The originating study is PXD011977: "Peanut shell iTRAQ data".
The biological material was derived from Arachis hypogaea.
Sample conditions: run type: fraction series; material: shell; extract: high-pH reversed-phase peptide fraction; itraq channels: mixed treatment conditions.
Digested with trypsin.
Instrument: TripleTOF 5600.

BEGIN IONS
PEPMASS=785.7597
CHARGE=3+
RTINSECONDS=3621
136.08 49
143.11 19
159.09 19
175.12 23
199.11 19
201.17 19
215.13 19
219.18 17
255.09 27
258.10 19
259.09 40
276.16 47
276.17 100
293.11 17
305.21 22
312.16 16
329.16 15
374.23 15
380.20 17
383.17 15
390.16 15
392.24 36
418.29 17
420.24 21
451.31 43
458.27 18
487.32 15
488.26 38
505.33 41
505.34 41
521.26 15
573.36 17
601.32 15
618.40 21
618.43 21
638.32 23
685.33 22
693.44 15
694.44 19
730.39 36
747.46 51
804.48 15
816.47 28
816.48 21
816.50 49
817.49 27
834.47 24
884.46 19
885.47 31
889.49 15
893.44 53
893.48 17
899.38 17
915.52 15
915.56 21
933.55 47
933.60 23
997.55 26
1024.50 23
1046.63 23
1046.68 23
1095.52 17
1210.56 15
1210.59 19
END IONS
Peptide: [iTRAQ8plex]-SILESVLVDAMYEIPDTR (99%)
Mods: an iTRAQ 8-plex tag on the N-terminus
Chemical formula: C97[13C]7H171N24[15N]O34S
Theoretical neutral mass: 2354.2346 Da
Mass error: +9.6 ppm
Matched intensity: 33%
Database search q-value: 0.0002
Species: Arachis hypogaea
Annotated peaks: 276.17 = y2, 893.44 = y7, 747.46 = b4, 136.08 = immonium Y, 933.55 = b6, 505.33 = b2, 392.24 = b1, 175.12 = y1, 1046.63 = b7, 305.21 = whole tag, 915.56 = b6-18, 816.48 = b5-18, 1095.52 = y9, 487.32 = b2-18, 1210.56 = y10